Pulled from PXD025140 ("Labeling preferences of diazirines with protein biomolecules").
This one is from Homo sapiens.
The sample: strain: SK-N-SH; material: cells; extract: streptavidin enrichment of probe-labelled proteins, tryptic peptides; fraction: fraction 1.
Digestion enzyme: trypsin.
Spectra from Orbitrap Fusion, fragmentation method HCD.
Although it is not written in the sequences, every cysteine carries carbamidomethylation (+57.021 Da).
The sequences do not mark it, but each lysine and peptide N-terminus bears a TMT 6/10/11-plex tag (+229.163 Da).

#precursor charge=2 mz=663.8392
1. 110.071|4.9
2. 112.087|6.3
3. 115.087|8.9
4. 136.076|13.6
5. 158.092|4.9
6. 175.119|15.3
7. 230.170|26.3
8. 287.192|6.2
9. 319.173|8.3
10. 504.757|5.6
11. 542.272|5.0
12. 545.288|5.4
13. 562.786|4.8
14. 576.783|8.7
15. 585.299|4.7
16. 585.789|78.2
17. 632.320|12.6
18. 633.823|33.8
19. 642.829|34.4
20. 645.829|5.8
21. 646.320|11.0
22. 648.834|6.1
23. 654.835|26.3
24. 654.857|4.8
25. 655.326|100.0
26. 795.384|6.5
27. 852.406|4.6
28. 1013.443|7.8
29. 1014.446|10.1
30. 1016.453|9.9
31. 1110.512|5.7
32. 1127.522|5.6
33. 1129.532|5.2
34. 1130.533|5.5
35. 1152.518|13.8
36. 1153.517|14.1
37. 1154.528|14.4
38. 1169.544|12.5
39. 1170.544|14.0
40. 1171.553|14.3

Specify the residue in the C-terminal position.
Arginine, i.e. R.

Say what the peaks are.
655.326 = p-17^2+, 230.170 = whole tag, 654.835 = p-18^2+, 175.119 = y1, 136.076 = Imm-Y, 632.320 = b6, 576.783 = b11^2+, 319.173 = y3, 795.384 = b7, 112.087 = Imm-R-17, 287.192 = b1, 504.757 = b9^2+, 545.288 = b5, 158.092 = y1-17, 852.406 = b8

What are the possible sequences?
* GGSGGSYGRGSR (prob. 99%)

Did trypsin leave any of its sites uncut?
The chain stayed uncut after R9, which makes 1.

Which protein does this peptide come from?
Keratin, type I cytoskeletal 9 (KRT9, P35527), residues 479 to 490.